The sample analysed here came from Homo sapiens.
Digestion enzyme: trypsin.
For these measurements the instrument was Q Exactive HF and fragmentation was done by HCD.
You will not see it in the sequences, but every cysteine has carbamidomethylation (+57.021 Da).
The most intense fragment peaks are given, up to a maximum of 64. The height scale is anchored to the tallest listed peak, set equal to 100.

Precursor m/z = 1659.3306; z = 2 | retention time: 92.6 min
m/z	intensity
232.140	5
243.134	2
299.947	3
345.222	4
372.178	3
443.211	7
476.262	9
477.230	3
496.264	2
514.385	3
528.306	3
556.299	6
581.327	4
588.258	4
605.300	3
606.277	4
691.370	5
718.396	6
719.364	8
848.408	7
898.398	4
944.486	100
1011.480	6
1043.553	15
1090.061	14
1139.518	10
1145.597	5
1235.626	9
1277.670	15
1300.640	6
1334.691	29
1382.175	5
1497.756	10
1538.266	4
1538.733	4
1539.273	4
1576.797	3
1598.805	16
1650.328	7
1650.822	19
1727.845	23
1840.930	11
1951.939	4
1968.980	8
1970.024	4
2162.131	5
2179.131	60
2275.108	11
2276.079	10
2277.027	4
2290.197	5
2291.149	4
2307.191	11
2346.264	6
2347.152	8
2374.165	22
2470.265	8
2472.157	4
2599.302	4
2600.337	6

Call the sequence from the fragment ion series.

The 2+ precursor ion, m/z 1659.3306, has neutral mass 3316.647 Da.

Starting from water plus a proton (19.018), the y series reads from the C-terminus:
y2 232.140: +213.122 = a gap that fits G + R, or N + V (order open)
y3 345.222: +113.082 = L/I
y4 476.262: +131.040 = M
y5 605.300: +129.038 = E
y6 718.396: +113.096 = L/I
y8 944.486: +226.090 = a gap that fits E + P (order open)
y9 1043.553: +99.067 = V
y11 1277.670: +234.117 = a gap that fits A + Y, or F + S, or H + P (order open)
y12 1334.691: +57.021 = G
y13 1497.756: +163.065 = Y
y14 1598.805: +101.049 = T
y15 1727.845: +129.040 = E
y16 1840.930: +113.085 = L/I
y17 1968.980: +128.050 = Q
y19 2179.131: +210.151 = a gap that fits L/I + P (order open)
y20 2307.191: +128.060 = Q
y21 2470.265: +163.074 = Y
y22 2599.302: +129.037 = E
End of the y ladder to MH+: 718.35 = an unassigned stretch

For the b series, read from the N-terminus and start from a proton (1.007):
b2 243.134: +242.127 = a gap that fits E + L/I, or K + N (order open)
b3 372.178: +129.044 = E
b4 443.211: +71.033 = A
b5 556.299: +113.088 = L/I
b6 719.364: +163.065 = Y
b7 848.408: +129.044 = E
b8 1011.480: +163.072 = Y
b(n) 2275.108: +1263.628 = an unassigned stretch
b(n) 2374.165: +99.057 = V

These singly charged ions give only part of the sequence: {242.127}EALYEYQ{210.151}QLETYG{234.117}V{226.090}LEML{213.122}. L = Leu or Ile.

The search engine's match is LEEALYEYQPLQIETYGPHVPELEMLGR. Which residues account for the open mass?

Gap 242.127 -> LE (242.127)
Gap 210.151 -> PL (210.137)
Gap 234.117 -> PH (234.112)
Gap 226.090 -> PE (226.095)
Gap 213.122 -> GR (213.123)
The peptide's calculated mass is 3316.633 Da.

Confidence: 99%
Fragment ions: 232.140 y2; 243.134 b2; 345.222 y3; 372.178 b3; 443.211 b4; 476.262 y4; 528.306 a5; 556.299 b5; 581.327 int PLQIE; 605.300 y5; 691.370 a6; 718.396 y6; 719.364 b6; 848.408 b7; 944.486 y8; 1011.480 b8; 1043.553 y9; 1090.061 y19^2+; 1139.518 b9; 1145.597 y20-NH3^2+; 1235.626 y21^2+; 1277.670 y11; 1300.640 b22^2+; 1334.691 y12; 1497.756 y13; 1538.266 y26^2+; 1598.805 y14; 1650.328 prec-H2O^2+; 1650.822 prec-NH3^2+; 1727.845 y15; 1840.930 y16; 1951.939 y17-NH3; 1968.980 y17; 2162.131 y19-NH3; 2179.131 y19; 2275.108 b19; 2290.197 y20-NH3; 2307.191 y20; 2374.165 b20; 2470.265 y21; 2599.302 y22